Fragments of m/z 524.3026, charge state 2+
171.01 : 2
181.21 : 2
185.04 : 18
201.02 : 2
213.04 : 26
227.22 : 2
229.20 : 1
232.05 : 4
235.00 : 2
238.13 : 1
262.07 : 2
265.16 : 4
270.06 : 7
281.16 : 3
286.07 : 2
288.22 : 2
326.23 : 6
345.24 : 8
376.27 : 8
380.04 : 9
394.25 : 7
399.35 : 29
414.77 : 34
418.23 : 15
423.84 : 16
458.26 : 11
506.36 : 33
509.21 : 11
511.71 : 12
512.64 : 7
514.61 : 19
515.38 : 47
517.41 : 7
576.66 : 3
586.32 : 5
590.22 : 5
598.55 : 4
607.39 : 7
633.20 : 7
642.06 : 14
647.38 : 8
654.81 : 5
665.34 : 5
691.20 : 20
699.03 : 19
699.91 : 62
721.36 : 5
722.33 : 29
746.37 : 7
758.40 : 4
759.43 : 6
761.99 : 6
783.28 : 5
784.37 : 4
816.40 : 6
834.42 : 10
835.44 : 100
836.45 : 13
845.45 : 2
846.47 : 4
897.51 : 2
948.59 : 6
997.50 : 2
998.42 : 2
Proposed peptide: VLLDNVENK[Label:2H(4)]
Probability correct: 0.99
Theoretical neutral mass: 1046.5910 Da | Precursor mass error: -0.3 ppm | Bond coverage: 7 of 8 | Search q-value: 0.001 | Source protein: Ubiquitin carboxyl-terminal hydrolase 7 (USP7, Q93009) | Position in protein: 302-310 | Measured neutral mass: 1046.591 Da
Identified fragments:
- y2 +NK[Label:2H(4)], 265.16
- y3 +E, 394.25
- y5 +NV, 607.39
- y6 +D, 722.33
- y7 +L, 835.44
- y7(2+), 418.23
- y8 +L, 948.59
- b2 +VL, 213.04
- b3 +L, 326.23
- b7, 783.28
- b8 +N, 897.51
- y3-18, 376.27
- y5-17, 590.22
- a2, 185.04
- precursor-18(2+), 515.38
- y7+i, 836.45

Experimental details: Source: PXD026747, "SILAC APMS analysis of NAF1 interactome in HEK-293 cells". Species: Homo sapiens. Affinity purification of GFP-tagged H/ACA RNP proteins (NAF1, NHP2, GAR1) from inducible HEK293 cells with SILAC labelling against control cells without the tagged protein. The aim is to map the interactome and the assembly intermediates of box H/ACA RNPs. Experimental condition: strain: Flp-In T-REx 293; material: cells; time: 3 h induction. Proteolytic enzyme: trypsin. Instrument of acquisition: LTQ Orbitrap Elite. Fragment tolerance: 0.5 m/z.